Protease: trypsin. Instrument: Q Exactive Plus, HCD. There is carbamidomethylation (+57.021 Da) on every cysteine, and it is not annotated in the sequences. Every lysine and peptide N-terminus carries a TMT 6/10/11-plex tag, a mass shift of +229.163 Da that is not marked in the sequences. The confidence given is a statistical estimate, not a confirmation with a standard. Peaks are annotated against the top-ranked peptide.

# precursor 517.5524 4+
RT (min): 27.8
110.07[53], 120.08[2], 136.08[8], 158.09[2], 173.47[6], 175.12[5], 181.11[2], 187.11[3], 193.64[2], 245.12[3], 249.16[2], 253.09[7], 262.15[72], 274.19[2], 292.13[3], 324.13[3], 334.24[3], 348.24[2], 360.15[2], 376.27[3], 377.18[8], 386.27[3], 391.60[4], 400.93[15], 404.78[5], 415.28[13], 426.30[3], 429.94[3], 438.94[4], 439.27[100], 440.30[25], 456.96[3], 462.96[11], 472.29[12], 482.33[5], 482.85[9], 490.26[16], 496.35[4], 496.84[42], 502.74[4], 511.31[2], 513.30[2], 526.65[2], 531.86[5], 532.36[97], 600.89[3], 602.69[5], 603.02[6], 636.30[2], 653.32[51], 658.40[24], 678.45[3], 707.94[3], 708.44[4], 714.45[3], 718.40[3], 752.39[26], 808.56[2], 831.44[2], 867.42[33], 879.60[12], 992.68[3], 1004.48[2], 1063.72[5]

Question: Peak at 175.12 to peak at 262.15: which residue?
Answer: gap=87.03; residue=serine (S); residue mass=87.03

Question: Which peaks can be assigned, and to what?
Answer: [(110.07, "Imm-H"), (136.08, "Imm-Y"), (158.09, "y_1-NH3+"), (175.12, "y_1+"), (193.64, "b_1++"), (245.12, "y_2-NH3+"), (253.09, "internal HD"), (262.15, "y_2+"), (324.13, "internal AHD"), (348.24, "b_4++"), (360.15, "y_3-NH3+"), (377.18, "y_3+"), (386.27, "b_1+"), (400.93, "b_9+++"), (404.78, "b_5++"), (439.27, "b_10+++"), (440.30, "b_6++"), (472.29, "b_11+++"), (482.33, "b_2-NH3+"), (490.26, "y_4+"), (496.84, "b_7++"), (502.74, "y_8++"), (513.30, "p-NH3++++"), (526.65, "b_12+++"), (532.36, "b_8++"), (600.89, "b_9++"), (602.69, "b_14+++"), (603.02, "b_14+++ iso1"), (636.30, "y_5-NH3+"), (653.32, "y_5+"), (658.40, "b_10++"), (678.45, "b_4-NH3+"), (707.94, "b_11++"), (708.44, "b_11++ iso1"), (752.39, "y_6+"), (808.56, "b_5+"), (867.42, "y_7+"), (879.60, "b_6+"), (992.68, "b_7+"), (1004.48, "y_8+"), (1063.72, "b_8+")]

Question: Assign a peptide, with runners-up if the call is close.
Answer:
- RIPVLAIAHDVYLDSR [firm, 99%]

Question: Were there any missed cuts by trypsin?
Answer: 1, located after R1.